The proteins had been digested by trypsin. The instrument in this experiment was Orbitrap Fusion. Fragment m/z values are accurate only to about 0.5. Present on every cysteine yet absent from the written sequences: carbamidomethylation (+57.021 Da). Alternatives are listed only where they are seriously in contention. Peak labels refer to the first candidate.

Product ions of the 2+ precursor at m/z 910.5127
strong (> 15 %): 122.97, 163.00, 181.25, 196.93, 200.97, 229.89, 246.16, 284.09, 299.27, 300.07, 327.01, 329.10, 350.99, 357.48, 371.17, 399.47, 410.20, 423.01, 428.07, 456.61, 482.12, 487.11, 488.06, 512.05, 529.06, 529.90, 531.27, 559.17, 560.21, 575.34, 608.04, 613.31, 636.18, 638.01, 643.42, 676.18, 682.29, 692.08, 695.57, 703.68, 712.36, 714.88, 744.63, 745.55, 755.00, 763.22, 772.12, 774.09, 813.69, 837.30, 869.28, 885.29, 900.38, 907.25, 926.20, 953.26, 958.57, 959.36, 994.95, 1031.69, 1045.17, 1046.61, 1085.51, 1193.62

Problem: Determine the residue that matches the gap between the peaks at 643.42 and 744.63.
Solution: The gap equals 101.21 and corresponds to threonine (T), which has a residue mass of 101.05.

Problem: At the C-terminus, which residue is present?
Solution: K, lysine.

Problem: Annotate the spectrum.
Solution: b_5 428.07 | y_6 643.42 | a_2 200.97 | b_3 300.07 | y_4 487.11 | b_5-H2O 410.20 | b_4 371.17 | y_7 744.63 | y_9 958.57 | y_2 246.16

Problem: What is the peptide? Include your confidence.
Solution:
  EVAAGVTFSTLTGVLQVK (confidence 0.99)

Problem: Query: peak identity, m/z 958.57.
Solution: For m/z 958.57, the assignment is y_9: the last 9 residues (TLTGVLQVK), charge 1+.

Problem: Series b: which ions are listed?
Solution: b3, b4 and b5.